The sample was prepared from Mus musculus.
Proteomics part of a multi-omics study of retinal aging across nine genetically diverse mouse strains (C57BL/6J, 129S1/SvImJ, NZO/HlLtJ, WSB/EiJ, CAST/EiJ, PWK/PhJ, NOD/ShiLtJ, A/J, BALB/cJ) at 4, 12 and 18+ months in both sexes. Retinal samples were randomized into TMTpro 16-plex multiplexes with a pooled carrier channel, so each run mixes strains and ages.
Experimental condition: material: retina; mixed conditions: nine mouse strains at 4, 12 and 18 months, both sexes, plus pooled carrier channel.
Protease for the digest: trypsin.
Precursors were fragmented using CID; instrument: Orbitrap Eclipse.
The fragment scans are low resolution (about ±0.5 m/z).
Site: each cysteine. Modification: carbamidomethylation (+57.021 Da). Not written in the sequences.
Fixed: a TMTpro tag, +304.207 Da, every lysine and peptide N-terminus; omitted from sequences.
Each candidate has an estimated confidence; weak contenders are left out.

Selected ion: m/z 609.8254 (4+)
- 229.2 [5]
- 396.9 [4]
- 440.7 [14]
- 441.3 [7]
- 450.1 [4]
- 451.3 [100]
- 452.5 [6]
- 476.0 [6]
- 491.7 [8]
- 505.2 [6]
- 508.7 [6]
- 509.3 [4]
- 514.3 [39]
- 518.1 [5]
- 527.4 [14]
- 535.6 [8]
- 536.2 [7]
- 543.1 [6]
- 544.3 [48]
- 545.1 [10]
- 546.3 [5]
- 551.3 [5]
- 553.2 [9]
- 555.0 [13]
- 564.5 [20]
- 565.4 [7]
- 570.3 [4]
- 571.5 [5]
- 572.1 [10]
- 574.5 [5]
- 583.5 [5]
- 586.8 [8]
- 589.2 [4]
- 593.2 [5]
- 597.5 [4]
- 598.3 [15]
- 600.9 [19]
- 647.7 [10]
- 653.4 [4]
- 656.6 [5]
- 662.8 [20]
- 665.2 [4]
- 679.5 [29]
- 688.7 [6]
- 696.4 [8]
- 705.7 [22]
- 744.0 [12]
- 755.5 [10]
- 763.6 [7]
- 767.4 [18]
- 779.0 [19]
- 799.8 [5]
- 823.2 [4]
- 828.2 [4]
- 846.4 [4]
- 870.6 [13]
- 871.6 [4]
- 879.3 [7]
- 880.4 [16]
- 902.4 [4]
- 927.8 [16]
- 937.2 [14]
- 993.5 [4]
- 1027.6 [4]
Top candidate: EAFDLFDADGTGTIDIK (very high)
Chemical formula: C97[13C]14H172N20[15N]4O36; Intensity explained: 51%; Backbone bonds with an ion: 10 of 16; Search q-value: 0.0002; Species: Mus musculus; Order not fixed by the main ion series: E1-A2, F3-D4, A8-D9, G10-T11, G12-I14
Assigned peaks:
- 229.2 [5] unassigned
- 396.9 [4] unassigned
- 440.7 [14] unassigned
- 441.3 [7] unassigned
- 450.1 [4] unassigned
- 451.3 [100] y1
- 452.5 [6] y1 isotope
- 476.0 [6] unassigned
- 491.7 [8] unassigned
- 505.2 [6] b2
- 508.7 [6] unassigned
- 509.3 [4] unassigned
- 514.3 [39] b6++
- 518.1 [5] unassigned
- 527.4 [14] unassigned
- 535.6 [8] unassigned
- 536.2 [7] unassigned
- 543.1 [6] unassigned
- 544.3 [48] unassigned
- 545.1 [10] unassigned
- 546.3 [5] unassigned
- 551.3 [5] unassigned
- 553.2 [9] unassigned
- 555.0 [13] y8++
- 564.5 [20] y2
- 565.4 [7] y2 isotope
- 570.3 [4] unassigned
- 571.5 [5] unassigned
- 572.1 [10] unassigned
- 574.5 [5] unassigned
- 583.5 [5] unassigned
- 586.8 [8] unassigned
- 589.2 [4] unassigned
- 593.2 [5] unassigned
- 597.5 [4] unassigned
- 598.3 [15] b8-H2O++
- 600.9 [19] unassigned
- 647.7 [10] y10++
- 653.4 [4] unassigned
- 656.6 [5] unassigned
- 662.8 [20] unassigned
- 665.2 [4] unassigned
- 679.5 [29] y3
- 688.7 [6] unassigned
- 696.4 [8] y11-H2O++
- 705.7 [22] y11++
- 744.0 [12] b11++
- 755.5 [10] unassigned
- 763.6 [7] unassigned
- 767.4 [18] b4
- 779.0 [19] y12++
- 799.8 [5] unassigned
- 823.2 [4] unassigned
- 828.2 [4] unassigned
- 846.4 [4] unassigned
- 870.6 [13] b14-H2O++
- 871.6 [4] unassigned
- 879.3 [7] unassigned
- 880.4 [16] b5
- 902.4 [4] unassigned
- 927.8 [16] unassigned
- 937.2 [14] b15++
- 993.5 [4] unassigned
- 1027.6 [4] b6